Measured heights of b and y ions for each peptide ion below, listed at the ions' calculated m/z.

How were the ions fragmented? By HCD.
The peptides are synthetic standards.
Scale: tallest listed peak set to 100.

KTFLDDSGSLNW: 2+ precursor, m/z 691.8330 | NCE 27
205.097   81.0 = y1, 230.150   5.0 = b2, 319.140   74.0 = y2, 377.218   5.0 = b3, 432.224   6.0 = y3, 476.225   6.0 = b9^2, 490.302   15.0 = b4, 519.256   2.0 = y4, 532.767   2.0 = b10^2, 576.278   2.0 = y5,
589.788   6.0 = b11^2, 605.329   15.0 = b5, 663.310   2.0 = y6, 720.356   16.0 = b6, 778.337   1.0 = y7, 807.388   11.0 = b7, 864.410   14.0 = b8, 893.364   2.0 = y8, 951.442   67.0 = b9, 1006.448   1.0 = y9,
1064.526   97.0 = b10, 1153.516   2.0 = y10, 1178.569   100.0 = b11

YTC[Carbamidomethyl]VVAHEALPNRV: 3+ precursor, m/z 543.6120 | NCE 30
118.086   3.0 = y1, 243.145   5.0 = y4^2, 265.118   22.0 = b2, 416.195   2.0 = b7^2, 425.149   4.0 = b3, 468.257   20.0 = y8^2, 480.716   4.0 = b8^2, 485.283   54.0 = y4, 503.775   16.0 = y9^2, 516.234   3.0 = b9^2,
553.309   24.0 = y10^2, 598.367   12.0 = y5, 602.844   29.0 = y11^2, 669.404   25.0 = y6, 682.859   100.0 = y12^2, 733.383   53.0 = y13^2, 798.447   22.0 = y7, 935.506   15.0 = y8, 1006.543   12.0 = y9, 1031.462   3.0 = b9,
1105.611   6.0 = y10

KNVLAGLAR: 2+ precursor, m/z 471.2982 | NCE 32
175.119   21.0 = y1, 243.145   10.0 = b2, 246.156   3.0 = y2, 342.214   13.0 = b3, 359.240   2.0 = y3, 416.262   23.0 = y4, 455.298   4.0 = b4, 487.299   57.0 = y5, 526.335   1.0 = b5, 583.356   3.0 = b6,
600.383   81.0 = y6, 699.451   63.0 = y7, 813.494   100.0 = y8

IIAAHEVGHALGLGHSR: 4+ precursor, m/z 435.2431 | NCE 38
175.119   19.0 = y1, 200.109   5.0 = y3^2, 227.175   11.0 = b2, 228.619   6.0 = y4^2, 262.151   12.0 = y2, 285.161   1.0 = y5^2, 298.213   3.0 = b3, 313.672   5.0 = y6^2, 370.214   3.0 = y7^2, 399.210   11.0 = y3,
405.733   1.0 = y8^2, 456.231   39.0 = y4, 457.241   11.0 = y13^3, 474.262   4.0 = y9^2, 502.773   4.0 = y10^2, 552.307   4.0 = y11^2, 569.315   16.0 = y5, 616.828   3.0 = y12^2, 626.337   100.0 = y6, 685.358   1.0 = y13^2,
739.421   52.0 = y7, 791.441   1.0 = b8, 810.458   34.0 = y8, 947.517   4.0 = y9, 1004.538   9.0 = y10, 1103.607   6.0 = y11, 1232.649   3.0 = y12

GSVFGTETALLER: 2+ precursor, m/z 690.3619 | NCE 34
145.061   2.0 = b2, 175.119   15.0 = y1, 244.129   20.0 = b3, 304.162   8.0 = y2, 391.198   2.0 = b4, 417.246   10.0 = y3, 530.330   12.0 = y4, 601.367   17.0 = y5, 702.414   34.0 = y6, 831.457   28.0 = y7,
932.505   26.0 = y8, 989.526   100.0 = y9, 1136.595   51.0 = y10, 1235.663   2.0 = y11

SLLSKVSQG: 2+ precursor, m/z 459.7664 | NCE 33
201.123   100.0 = b2, 204.098   9.0 = y2, 291.130   13.0 = y3, 314.207   6.0 = b3, 359.708   2.0 = y7^2, 390.198   8.0 = y4, 401.239   3.0 = b4, 416.250   2.0 = y8^2, 518.293   23.0 = y5, 605.325   80.0 = y6,
628.403   3.0 = b6, 715.435   2.0 = b7, 718.409   88.0 = y7

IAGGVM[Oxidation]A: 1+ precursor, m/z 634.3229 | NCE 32
185.128   6.0 = b2, 237.090   100.0 = y2, 242.150   3.0 = b3, 299.171   23.0 = b4, 336.159   19.0 = y3, 393.180   5.0 = y4, 398.240   20.0 = b5, 450.202   20.0 = y5, 521.239   11.0 = y6, 545.275   7.0 = b6

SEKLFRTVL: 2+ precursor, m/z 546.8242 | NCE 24
132.102   6.0 = y1, 217.082   21.0 = b2, 231.170   3.0 = y2, 332.218   1.0 = y3, 345.177   13.0 = b3, 381.219   2.0 = b6^2, 431.743   9.0 = b7^2, 438.787   100.0 = y7^2, 458.261   33.0 = b4, 481.277   91.0 = b8^2,
488.319   14.0 = y4, 503.308   8.0 = y8^2, 605.329   6.0 = b5, 635.388   69.0 = y5, 748.472   77.0 = y6, 761.430   5.0 = b6, 862.478   3.0 = b7, 876.567   26.0 = y7, 961.547   5.0 = b8

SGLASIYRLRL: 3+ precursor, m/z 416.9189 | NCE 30
145.061   8.0 = b2, 258.145   4.0 = b3, 360.729   2.0 = y5^2, 417.271   2.0 = y6^2, 460.787   25.0 = y7^2, 496.306   100.0 = y8^2, 552.848   35.0 = y9^2, 581.359   41.0 = y10^2